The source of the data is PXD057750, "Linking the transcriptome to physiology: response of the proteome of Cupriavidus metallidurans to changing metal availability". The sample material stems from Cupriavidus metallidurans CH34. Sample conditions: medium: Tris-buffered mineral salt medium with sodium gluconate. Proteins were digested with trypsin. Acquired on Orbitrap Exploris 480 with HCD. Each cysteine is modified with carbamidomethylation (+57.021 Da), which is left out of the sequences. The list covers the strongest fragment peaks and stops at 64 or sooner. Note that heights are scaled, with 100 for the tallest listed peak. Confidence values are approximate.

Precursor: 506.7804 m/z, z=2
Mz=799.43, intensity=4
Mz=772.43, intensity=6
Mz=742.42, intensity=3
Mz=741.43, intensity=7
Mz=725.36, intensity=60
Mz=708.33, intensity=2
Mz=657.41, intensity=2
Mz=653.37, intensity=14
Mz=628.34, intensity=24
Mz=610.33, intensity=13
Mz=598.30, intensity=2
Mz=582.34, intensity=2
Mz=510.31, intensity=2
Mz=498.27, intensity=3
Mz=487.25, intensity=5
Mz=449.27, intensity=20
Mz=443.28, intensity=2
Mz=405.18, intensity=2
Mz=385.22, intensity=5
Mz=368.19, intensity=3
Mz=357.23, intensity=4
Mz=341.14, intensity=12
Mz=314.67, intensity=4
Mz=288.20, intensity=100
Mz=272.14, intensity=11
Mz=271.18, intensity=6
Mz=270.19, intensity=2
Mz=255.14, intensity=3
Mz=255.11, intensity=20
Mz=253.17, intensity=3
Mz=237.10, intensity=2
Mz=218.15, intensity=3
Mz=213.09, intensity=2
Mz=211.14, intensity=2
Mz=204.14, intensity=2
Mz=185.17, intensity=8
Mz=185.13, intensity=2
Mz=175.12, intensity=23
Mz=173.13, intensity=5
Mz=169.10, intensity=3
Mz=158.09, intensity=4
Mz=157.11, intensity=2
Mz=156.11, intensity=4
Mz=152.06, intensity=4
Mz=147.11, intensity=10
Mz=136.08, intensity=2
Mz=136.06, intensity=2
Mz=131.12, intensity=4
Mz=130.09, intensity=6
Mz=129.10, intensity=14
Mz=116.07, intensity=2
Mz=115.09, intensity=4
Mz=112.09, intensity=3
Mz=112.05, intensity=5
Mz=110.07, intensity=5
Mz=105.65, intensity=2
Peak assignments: imm(R-NH3) = 112.09, y1-H2O = 157.11, y1-NH3 = 158.09, y1 = 175.12, internal IP = 211.14, b2-NH3 = 255.11, y2-H2O = 270.19, y2-NH3 = 271.18, b2 = 272.14, y2 = 288.20, y5 2+ = 314.67, internal PQD = 341.14, a3 = 357.23, b3-NH3 = 368.19, b3 = 385.22, y7 2+ = 449.27, parent-NH3 2+ = 498.27, a5 = 582.34, b5 = 610.33, y5 = 628.34, b6-NH3 = 708.33, b6 = 725.36, y6 = 741.43
ID: DRIPQDLR (firm)
Chemical formula: C42H73N15O14
Monoisotopic mass: 1011.5461 Da
Explained intensity: 71%
Backbone bonds with an ion: 6 of 7
Protein's organism: Cupriavidus metallidurans
Observed mass: 1011.546 Da
Cleavage: one end was not made by the enzyme